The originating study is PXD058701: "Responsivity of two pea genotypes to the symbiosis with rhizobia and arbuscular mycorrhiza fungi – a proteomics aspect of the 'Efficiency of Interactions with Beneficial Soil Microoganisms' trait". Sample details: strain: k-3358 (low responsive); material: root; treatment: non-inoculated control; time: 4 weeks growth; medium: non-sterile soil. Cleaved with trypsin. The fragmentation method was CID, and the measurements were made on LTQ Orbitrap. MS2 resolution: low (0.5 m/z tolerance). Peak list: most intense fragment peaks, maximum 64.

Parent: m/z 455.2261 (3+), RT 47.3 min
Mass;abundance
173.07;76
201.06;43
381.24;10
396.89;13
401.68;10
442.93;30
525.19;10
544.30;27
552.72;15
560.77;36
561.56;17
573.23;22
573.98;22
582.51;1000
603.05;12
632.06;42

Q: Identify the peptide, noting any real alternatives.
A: TVNREGYYYAK (0.99)

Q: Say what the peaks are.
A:
a2	173.07
y4	544.30
y9++	582.51
y10++	632.06

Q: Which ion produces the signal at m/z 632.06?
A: The peak at m/z 632.06 is y10++: the last 10 residues (VNREGYYYAK), charge 2+.

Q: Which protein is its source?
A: Stem 28 kDa glycoprotein (KIW84_045997, A0A9D5AXI9, Pisum sativum), residues 90 to 100 (shared; other genes: 1).